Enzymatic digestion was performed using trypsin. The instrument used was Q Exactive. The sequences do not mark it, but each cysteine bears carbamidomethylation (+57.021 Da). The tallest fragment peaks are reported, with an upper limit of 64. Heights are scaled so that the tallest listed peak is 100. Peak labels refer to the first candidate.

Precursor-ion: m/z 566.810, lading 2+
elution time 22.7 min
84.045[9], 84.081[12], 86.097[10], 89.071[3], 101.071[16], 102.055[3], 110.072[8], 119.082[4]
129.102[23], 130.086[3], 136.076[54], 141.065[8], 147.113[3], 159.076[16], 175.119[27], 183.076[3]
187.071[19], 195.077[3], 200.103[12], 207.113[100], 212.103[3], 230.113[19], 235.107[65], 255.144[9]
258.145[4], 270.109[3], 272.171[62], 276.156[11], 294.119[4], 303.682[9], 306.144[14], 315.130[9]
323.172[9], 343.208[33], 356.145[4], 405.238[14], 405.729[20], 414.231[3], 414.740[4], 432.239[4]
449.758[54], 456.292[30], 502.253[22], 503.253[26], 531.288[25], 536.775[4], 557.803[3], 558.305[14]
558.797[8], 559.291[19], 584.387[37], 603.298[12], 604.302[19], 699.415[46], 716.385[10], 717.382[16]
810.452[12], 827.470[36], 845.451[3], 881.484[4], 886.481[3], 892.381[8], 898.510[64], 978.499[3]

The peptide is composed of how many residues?
Number of residues: 10.

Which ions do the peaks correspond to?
[(84.045, "imm Q-17"), (84.081, "imm K-17"), (86.097, "imm L/I"), (101.071, "imm Q"), (136.076, "imm Y"), (175.119, "y1"), (200.103, "internal-AQ"), (207.113, "a2"), (235.107, "b2"), (255.144, "y2-17"), (272.171, "y2"), (306.144, "b3"), (315.130, "internal-AQD"), (343.208, "y3"), (405.238, "y7-18^2"), (405.729, "y7-17^2"), (449.758, "y8^2"), (456.292, "y4"), (531.288, "y9^2"), (557.803, "precursor-18^2"), (584.387, "y5"), (699.415, "y6"), (810.452, "y7-17"), (827.470, "y7"), (881.484, "y8-17"), (898.510, "y8")]

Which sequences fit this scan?
AYAQDKLAPR
Confidence in the match: near certain, 99%

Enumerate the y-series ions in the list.
y1, y2, y3, y4, y5, y6, y7, y8 and y9.

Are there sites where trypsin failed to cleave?
The number of missed sites is 1: after K6.

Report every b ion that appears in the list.
b2 and b3.